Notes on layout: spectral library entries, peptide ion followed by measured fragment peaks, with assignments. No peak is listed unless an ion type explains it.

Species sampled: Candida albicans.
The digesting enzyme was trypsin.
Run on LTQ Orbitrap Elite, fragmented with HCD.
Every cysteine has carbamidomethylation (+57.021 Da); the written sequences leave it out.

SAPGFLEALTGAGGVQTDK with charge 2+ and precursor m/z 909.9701
* mz 120.082 intens 41 <imm(F)>
* mz 129.103 intens 35 <y1-H2O>
* mz 147.114 intens 27 <y1>
* mz 155.082 intens 75 <int PG>
* mz 186.088 intens 61 <int GAG>
* mz 287.137 intens 18 <int TGAG>
* mz 295.142 intens 20 <b4-H2O>
* mz 302.152 intens 99 <int PGF>
* mz 363.190 intens 27 <y3>
* mz 415.237 intens 43 <int PGFL>
* mz 442.209 intens 20 <b5-H2O>
* mz 474.222 intens 15 <y4-NH3>
* mz 491.249 intens 32 <y4>
* mz 544.279 intens 48 <int PGFLE>
* mz 615.317 intens 45 <int PGFLEA>
* mz 647.338 intens 16 <y6>
* mz 704.362 intens 46 <y7>
* mz 775.397 intens 24 <y8>
* mz 830.936 intens 50 <y17++>
* mz 831.438 intens 55 <y17++ isotope>
* mz 832.422 intens 90 <y9>
* mz 933.468 intens 100 <y10>
* mz 1046.553 intens 54 <y11>
* mz 1117.591 intens 61 <y12>
* mz 1246.635 intens 52 <y13>
* mz 1359.723 intens 31 <y14>
Match confidence: 99%

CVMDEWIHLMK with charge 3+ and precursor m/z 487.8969
* mz 104.054 intens 31 <imm(M)>
* mz 110.072 intens 48 <imm(H)>
* mz 129.103 intens 29 <y1-H2O>
* mz 130.087 intens 29 <y1-NH3>
* mz 133.044 intens 30 <a1>
* mz 147.114 intens 37 <y1>
* mz 159.092 intens 39 <imm(W)>
* mz 219.081 intens 9 <int MD-CO>
* mz 223.156 intens 13 <int IH-CO>
* mz 232.113 intens 100 <a2>
* mz 247.076 intens 16 <int MD>
* mz 251.152 intens 28 <int IH>
* mz 260.108 intens 14 <b2>
* mz 278.155 intens 12 <y2>
* mz 364.237 intens 10 <int IHL>
* mz 376.119 intens 10 <int MDE>
* mz 391.239 intens 10 <y3>
* mz 528.299 intens 25 <y4>
* mz 641.383 intens 11 <y5>
* mz 1071.535 intens 8 <y8>
Match confidence: 99%

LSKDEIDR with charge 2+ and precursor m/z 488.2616
* mz 112.088 intens 5 <imm(R-NH3)>
* mz 158.093 intens 5 <y1-NH3>
* mz 173.130 intens 18 <a2>
* mz 175.120 intens 66 <y1>
* mz 198.125 intens 7 <int SK-H2O>
* mz 201.125 intens 11 <b2>
* mz 216.136 intens 22 <int SK>
* mz 229.118 intens 5 <int ID>
* mz 245.077 intens 5 <int DE>
* mz 273.120 intens 7 <y2-NH3>
* mz 290.147 intens 6 <y2>
* mz 331.163 intens 6 <int SKD>
* mz 379.689 intens 10 <y6-NH3++>
* mz 388.203 intens 26 <y6++>
* mz 403.232 intens 13 <y3>
* mz 422.713 intens 4 <y7-H2O++>
* mz 431.720 intens 30 <y7++>
* mz 532.276 intens 35 <y4>
* mz 630.282 intens 3 <y5-NH3>
* mz 647.303 intens 100 <y5>
* mz 775.399 intens 28 <y6>
* mz 862.431 intens 37 <y7>
Match confidence: 99%

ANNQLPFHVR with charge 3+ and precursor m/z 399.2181
* mz 101.072 intens 17 <imm(Q)>
* mz 110.072 intens 33 <imm(H)>
* mz 120.082 intens 83 <imm(F)>
* mz 158.093 intens 14 <a2>
* mz 169.062 intens 19 <b2-NH3>
* mz 175.120 intens 73 <y1>
* mz 186.088 intens 19 <b2>
* mz 274.189 intens 15 <y2>
* mz 328.189 intens 48 <y5++>
* mz 411.248 intens 29 <y3>
* mz 558.318 intens 26 <y4>
* mz 655.371 intens 100 <y5>
* mz 768.457 intens 14 <y6>
Match confidence: 99%